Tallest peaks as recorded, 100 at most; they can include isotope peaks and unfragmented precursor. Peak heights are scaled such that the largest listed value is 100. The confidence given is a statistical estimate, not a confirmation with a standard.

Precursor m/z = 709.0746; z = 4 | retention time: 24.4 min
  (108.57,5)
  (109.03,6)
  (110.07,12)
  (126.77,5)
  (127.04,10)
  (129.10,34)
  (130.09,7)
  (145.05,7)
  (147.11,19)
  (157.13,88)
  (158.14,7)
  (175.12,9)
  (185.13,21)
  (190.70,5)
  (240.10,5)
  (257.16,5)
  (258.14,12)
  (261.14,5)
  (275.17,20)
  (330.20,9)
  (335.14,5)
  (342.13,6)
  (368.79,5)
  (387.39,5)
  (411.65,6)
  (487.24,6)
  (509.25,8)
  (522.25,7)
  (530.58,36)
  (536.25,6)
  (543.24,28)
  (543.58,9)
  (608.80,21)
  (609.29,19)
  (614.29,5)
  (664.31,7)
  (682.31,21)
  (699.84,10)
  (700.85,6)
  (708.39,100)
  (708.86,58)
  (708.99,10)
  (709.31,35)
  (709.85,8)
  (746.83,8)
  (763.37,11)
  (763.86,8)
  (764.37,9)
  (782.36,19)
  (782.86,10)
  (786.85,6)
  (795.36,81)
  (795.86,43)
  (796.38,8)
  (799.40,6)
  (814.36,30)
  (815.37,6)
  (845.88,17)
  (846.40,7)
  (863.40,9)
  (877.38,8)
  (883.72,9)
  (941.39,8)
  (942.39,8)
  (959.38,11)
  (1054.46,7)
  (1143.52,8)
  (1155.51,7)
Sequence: AIN(deam)SC(cam)HTSSLATPEDKEQAQQM(ox)NQK - likely
Peaks accounted for:
157.13,a2
795.36,y13²⁺
795.86,y13²⁺ 13C
530.58,y13³⁺
129.10,y1-H2O
185.13,b2
682.31,y11²⁺
275.17,y2
147.11,y1
845.88,y14²⁺
110.07,imm H
258.14,y2-NH3
763.37,y13-CH4SO²⁺
959.38,b9
764.37,y13-CH4SO²⁺ 13C2
883.72,y23³⁺
863.40,y7
1143.52,b11
746.83,y12²⁺
941.39,b9-H2O
942.39,b9-H2O 13C
763.86,y13-CH4SO²⁺ 13C
664.31,y5
1054.46,b10-H2O
130.09,y1-NH3
158.14,a2 13C
786.85,y13-NH3²⁺
342.13,int. PED
536.25,y4
257.16,y2-H2O

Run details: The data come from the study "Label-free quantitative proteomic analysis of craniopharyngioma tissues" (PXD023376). The sample is from Homo sapiens. Recorded for this sample: material: tumor tissue; clinical group: adamantinomatous craniopharyngioma. The sample was digested using trypsin. Instrument: Q Exactive Plus, HCD.